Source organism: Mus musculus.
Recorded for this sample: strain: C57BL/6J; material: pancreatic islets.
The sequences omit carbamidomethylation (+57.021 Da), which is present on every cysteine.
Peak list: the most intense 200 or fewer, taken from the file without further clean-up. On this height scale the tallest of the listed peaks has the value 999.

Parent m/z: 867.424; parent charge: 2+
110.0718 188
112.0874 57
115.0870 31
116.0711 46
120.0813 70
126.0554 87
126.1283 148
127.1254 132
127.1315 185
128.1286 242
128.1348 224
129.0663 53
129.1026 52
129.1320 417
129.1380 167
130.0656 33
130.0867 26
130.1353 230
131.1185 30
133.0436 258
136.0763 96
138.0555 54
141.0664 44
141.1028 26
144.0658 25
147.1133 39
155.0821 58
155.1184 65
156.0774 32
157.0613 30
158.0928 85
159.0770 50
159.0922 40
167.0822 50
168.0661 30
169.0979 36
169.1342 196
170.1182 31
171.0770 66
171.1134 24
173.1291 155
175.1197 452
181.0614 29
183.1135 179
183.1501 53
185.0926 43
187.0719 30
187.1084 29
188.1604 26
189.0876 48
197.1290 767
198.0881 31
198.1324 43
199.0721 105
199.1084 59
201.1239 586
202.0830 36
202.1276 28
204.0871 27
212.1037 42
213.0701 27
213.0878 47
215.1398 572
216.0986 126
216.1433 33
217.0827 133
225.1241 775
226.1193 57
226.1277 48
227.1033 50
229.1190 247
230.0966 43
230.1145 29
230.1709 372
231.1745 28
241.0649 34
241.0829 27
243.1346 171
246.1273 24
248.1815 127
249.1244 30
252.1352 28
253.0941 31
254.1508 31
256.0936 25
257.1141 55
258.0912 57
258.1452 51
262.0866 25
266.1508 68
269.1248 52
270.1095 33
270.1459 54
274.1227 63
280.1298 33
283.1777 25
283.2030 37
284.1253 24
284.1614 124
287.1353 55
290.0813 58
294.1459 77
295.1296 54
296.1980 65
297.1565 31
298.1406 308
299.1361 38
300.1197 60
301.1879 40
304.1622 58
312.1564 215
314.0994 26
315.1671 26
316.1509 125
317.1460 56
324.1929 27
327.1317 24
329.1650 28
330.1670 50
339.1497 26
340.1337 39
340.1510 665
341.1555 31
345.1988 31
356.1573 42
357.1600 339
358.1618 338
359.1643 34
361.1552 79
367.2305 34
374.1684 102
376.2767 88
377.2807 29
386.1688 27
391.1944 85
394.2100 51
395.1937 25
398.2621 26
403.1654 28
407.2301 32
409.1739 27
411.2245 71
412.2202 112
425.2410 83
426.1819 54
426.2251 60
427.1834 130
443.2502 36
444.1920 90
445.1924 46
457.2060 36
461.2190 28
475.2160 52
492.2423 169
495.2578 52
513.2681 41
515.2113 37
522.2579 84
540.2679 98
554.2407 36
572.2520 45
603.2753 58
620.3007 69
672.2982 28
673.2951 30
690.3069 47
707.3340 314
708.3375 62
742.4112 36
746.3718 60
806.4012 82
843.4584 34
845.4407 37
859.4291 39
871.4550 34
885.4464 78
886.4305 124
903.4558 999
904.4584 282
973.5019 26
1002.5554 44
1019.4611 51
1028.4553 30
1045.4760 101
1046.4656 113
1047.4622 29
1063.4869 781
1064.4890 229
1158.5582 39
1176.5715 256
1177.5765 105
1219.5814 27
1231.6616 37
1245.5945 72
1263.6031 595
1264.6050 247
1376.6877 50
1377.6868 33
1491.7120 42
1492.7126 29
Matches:
- ELN(deam)ISICPVSQTSER: 99%
PTMs: deamidation on N3
Calculated mass: 1732.8302 Da
Share of listed intensity explained: 64%
Bonds covered: 13 of 14
Organism: Mus musculus
Precursor neutral mass: 1732.833 Da
Residues the ladder does not order: E1-L2
Fragment matches:
- 175.1197: y1
- 304.1622: y2
- 391.1944: y3
- 492.2423: y4
- 620.3007: y5
- 707.3340: y6
- 806.4012: y7
- 903.4558: y8
- 1063.4869: y9
- 1176.5715: y10
- 1263.6031: y11
- 1376.6877: y12
- 1491.7120: y13
- 243.1346: b2
- 158.0928: y1-NH3
- 287.1353: y2-NH3
- 374.1684: y3-NH3
- 475.2160: y4-NH3
- 603.2753: y5-NH3
- 690.3069: y6-NH3
- 395.1937: y7-NH3^2+
- 885.4464: y8-H2O
- 886.4305: y8-NH3
- 1045.4760: y9-H2O
- 1046.4656: y9-NH3
- 1158.5582: y10-H2O
- 1245.5945: y11-H2O
- 225.1241: b2-H2O
- 340.1510: b3-H2O
- 540.2679: b5-H2O
- 215.1398: a2
- 330.1670: a3
- 169.0979: int(VS-H2O)
- 169.1342: int(PV-CO)
- 171.0770: int(TS-H2O)
- 173.1291: int(IS-CO)
- 183.1135: int(IS-H2O)
- 187.1084: int(VS)
- 189.0876: int(TS)
- 197.1290: int(PV)
- 198.0881: int(SQ-H2O)
- 199.0721: int(SE-H2O)
- 201.1239: int(IS)
- 212.1037: int(QT-H2O)
- 216.0986: int(SQ)
- 217.0827: int(SE)
- 229.1190: int(LN(deam))
- 230.0966: int(CP-CO)
- 230.1145: int(QT)
- 246.1273: int(IC-CO)
- 258.0912: int(CP)
- 266.1508: int(PVS-H2O)
- 274.1227: int(IC)
- 284.1614: int(PVS)
- 297.1565: int(VSQ-H2O)
- 298.1406: int(N(deam)IS-H2O)
- 299.1361: int(SQT-H2O)
- 315.1671: int(VSQ)
- 316.1509: int(N(deam)IS)
- 317.1460: int(SQT)
- 357.1600: int(CPV)
- 361.1552: int(SIC)
- 412.2202: int(PVSQ)
- 444.1920: int(CPVS)
- 513.2681: int(PVSQT)
- 112.0874: immonium R-NH3
- 133.0436: immonium C(cam)
- 198.1324: int(PV) isotope
- 202.1276: int(IS) isotope
- 216.1433: a2 isotope
- 226.1277: b2-H2O isotope
- 341.1555: b3-H2O isotope
- 445.1924: int(CPVS) isotope
- 708.3375: y6 isotope
- 904.4584: y8 isotope
- 1047.4622: y9-NH3 isotope
- 1064.4890: y9 isotope
- 1177.5765: y10 isotope
- 1264.6050: y11 isotope
- 1377.6868: y12 isotope
- 1492.7126: y13 isotope